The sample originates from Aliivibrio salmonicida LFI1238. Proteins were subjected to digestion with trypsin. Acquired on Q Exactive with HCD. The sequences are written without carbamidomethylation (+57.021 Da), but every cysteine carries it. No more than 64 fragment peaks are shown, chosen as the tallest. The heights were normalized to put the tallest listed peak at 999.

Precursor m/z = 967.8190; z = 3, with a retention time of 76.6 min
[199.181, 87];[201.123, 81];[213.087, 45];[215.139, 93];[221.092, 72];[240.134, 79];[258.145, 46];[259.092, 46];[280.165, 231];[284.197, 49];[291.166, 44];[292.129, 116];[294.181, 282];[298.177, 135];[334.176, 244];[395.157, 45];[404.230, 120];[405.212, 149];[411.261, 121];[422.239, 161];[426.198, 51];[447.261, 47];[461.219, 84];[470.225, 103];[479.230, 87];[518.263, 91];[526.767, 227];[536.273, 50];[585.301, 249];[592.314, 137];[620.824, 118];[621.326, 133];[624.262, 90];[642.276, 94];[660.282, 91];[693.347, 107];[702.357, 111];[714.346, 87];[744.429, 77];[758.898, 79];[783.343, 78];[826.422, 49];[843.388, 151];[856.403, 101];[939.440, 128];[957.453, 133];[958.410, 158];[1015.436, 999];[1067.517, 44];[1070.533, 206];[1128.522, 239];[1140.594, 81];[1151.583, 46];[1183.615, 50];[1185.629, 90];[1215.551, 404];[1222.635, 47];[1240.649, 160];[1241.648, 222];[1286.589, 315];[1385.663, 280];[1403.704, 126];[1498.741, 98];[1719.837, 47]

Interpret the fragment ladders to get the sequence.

The neutral mass is 2900.435 Da for the 3+ precursor at m/z 967.8190.

y series from the C-terminal end, starting value H2O + H+ (19.018):
y2 294.181: +275.163 = perhaps F + K (order unknown)
y3 422.239: +128.058 = Q
y4 585.301: +163.062 = Y
y5 714.346: +129.045 = E
y6 843.388: +129.042 = E
y7 958.410: +115.022 = D
y8 1015.436: +57.026 = G
y9 1128.522: +113.086 = L/I
y10 1215.551: +87.029 = S
y11 1286.589: +71.038 = A
y12 1385.663: +99.074 = V
y13 1498.741: +113.078 = L/I
Subtracting the last y ion from MH+: 1402.70 = an unresolved gap

b series, N-terminal residue first, counted from a proton (1.007):
b 660.282: +659.275 = an unresolved gap
b 856.403: +196.121 = perhaps P + V (order unknown)
b 957.453: +101.050 = T
b 1070.533: +113.080 = L/I
b 1183.615: +113.082 = L/I
b 1240.649: +57.034 = G
b 1403.704: +163.055 = Y

The steps fix {659.275}{196.121}TLLGYLVASLGDEEYQ{275.163}, where a mass stands for residues that they leave open. L stands for leucine or isoleucine, which have the same mass.

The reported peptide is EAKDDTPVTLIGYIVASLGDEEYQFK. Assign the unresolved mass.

Gap 659.275 -> EAKDDT (659.276)
Gap 196.121 -> PV (196.121)
Gap 275.163 -> FK (275.163)
The whole peptide comes to 2900.433 Da, against 2900.435 measured.

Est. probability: 98%
Peaks accounted for:
m/z 1015.44: y8
m/z 1215.55: y10
m/z 1286.59: y11
m/z 294.18: y2
m/z 1385.66: y12
m/z 585.30: y4
m/z 334.18: internal IGY
m/z 1128.52: y9
m/z 280.17: internal TPV-H2O
m/z 526.77: b10-H2O²⁺
m/z 1241.65: b12 isotope
m/z 1070.53: b10
m/z 422.24: y3
m/z 1240.65: b12
m/z 958.41: y7
m/z 843.39: y6
m/z 405.21: y3-NH3
m/z 592.31: b11²⁺
m/z 298.18: internal TPV
m/z 957.45: b9
m/z 621.33: b12²⁺ isotope
m/z 939.44: b9-H2O
m/z 1403.70: b13
m/z 411.26: internal PVTL
m/z 404.23: y3-H2O
m/z 620.82: b12²⁺
m/z 292.13: internal YQ
m/z 702.36: b13²⁺
m/z 470.23: b9-H2O²⁺
m/z 856.40: b8
m/z 1498.74: y13
m/z 642.28: b6-H2O
m/z 215.14: internal TL
m/z 660.28: b6
m/z 479.23: b9²⁺
m/z 714.35: y5
m/z 201.12: internal VT
m/z 758.90: b14²⁺
m/z 240.13: internal VAS-H2O
m/z 221.09: internal GY
m/z 426.20: b4-H2O
m/z 1183.62: b11
m/z 284.20: internal LIG
m/z 1222.64: b12-H2O
m/z 447.26: internal LIGY
m/z 259.09: internal EE
m/z 258.15: internal VAS